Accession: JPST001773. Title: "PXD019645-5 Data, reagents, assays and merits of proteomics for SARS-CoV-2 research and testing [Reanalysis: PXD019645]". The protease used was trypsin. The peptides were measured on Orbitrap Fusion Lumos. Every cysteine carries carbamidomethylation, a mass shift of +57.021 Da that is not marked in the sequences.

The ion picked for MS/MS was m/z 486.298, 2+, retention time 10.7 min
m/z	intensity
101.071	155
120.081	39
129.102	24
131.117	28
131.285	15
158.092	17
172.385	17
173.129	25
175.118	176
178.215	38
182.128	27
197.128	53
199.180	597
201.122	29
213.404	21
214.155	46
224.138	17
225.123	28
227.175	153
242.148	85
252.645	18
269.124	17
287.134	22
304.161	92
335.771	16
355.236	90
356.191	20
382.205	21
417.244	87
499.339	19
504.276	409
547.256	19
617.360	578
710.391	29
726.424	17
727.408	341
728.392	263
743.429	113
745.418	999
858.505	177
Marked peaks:
* 175.118 = y1
* 304.161 = y2
* 417.244 = y3
* 504.276 = y4
* 252.645 = y4 2+
* 617.360 = y5
* 745.418 = y6
* 858.505 = y7
* 227.175 = b2
* 355.236 = b3
* 158.092 = y1-NH3
* 287.134 = y2-NH3
* 727.408 = y6-H2O
* 728.392 = y6-NH3
* 199.180 = a2
* 173.129 = int LS-CO
* 201.122 = int LS
* 214.155 = int LQ-CO
* 242.148 = int LQ
* 101.071 = imm Q
Best match: LLQLSLER [0.80]; or LLQLSIER [0.20]
Leucine and isoleucine cannot be told apart here.